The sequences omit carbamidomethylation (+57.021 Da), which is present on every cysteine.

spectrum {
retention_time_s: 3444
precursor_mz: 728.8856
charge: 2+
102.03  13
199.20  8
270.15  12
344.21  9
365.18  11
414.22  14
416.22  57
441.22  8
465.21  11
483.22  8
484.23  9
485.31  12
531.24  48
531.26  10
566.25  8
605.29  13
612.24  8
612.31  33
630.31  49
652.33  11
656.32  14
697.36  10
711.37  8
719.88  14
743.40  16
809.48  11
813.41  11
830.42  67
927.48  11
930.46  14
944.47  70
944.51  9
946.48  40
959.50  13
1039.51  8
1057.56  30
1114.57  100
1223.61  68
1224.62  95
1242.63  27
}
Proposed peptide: TLQGINSLVDDGPK - secure
Modifications: none; Molecular formula: C62H105N17O23; Precursor mass error: -0.2 ppm; Intensity explained: 63%; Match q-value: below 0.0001; Order not fixed by the main ion series: T1-L2, D11-K14
Peak labels: 416.22: y4 | 531.24: y5 | 630.31: y6 | 743.40: y7 | 830.42: y8 | 944.47: y9 | 1057.56: y10 | 1114.57: y11 | 1242.63: y12 | 612.31: y6-H2O | 813.41: y8-NH3 | 1224.62: y12-H2O | 697.36: b7-NH3 | 719.88: prec-H2O²⁺

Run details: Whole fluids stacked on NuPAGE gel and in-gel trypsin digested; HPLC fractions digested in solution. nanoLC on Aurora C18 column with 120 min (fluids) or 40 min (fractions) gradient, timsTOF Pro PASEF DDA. Digest: trypsin. Instrument of acquisition: timsTOF Pro.